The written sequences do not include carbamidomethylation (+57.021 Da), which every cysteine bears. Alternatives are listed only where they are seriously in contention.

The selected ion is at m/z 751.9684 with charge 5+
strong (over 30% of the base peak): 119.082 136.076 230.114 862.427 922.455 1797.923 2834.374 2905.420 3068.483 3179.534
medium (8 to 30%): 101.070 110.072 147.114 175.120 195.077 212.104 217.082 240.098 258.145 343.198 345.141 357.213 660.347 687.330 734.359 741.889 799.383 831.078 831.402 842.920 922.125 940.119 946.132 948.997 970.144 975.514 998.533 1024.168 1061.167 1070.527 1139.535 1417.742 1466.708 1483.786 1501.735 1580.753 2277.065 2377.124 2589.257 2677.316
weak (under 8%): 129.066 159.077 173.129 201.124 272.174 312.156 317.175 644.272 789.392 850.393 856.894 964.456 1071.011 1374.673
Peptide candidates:
- TQLSEQYAASSVLTHNVTLDSHGLNHYEGGWNVK (0.90)
Modified residues: none
Precursor error: +2.1 ppm
Backbone bonds with an ion: 14 of 33
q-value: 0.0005
Source protein: GH14707p (Dmel\CG10859, Q9VJY4)
Measured neutral mass: 3754.806 Da
Residues the ladder does not order: T1-Q2, S4-Q6, S11-V12, L13-T14, N16-L19, S21-Y27, G29-V33
Labelled peaks: 101.070 immonium Q, 110.072 immonium H, 136.076 immonium Y, 147.114 y1, 212.104 b2-H2O, 230.114 b2, 343.198 b3, 345.141 SEQ internal, 660.347 y6, 687.330 b6, 789.392 y7, 799.383 y14^2+, 831.078 y22^3+, 850.393 b7, 856.894 y15^2+, 922.125 y25^3+, 922.455 y25^3+ 13C, 1070.527 y19^2+, 2277.065 y20, 2677.316 y24, 3179.534 y29-H2O

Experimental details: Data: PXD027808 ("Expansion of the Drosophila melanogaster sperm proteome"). The origin of the sample is Drosophila melanogaster. Conditions of this sample: strain: w1118; material: sperm from seminal vesicles; time: 7 days old; medium: cornmeal medium. Digestion: trypsin. The mass spectrometer used for acquisition was Q Exactive.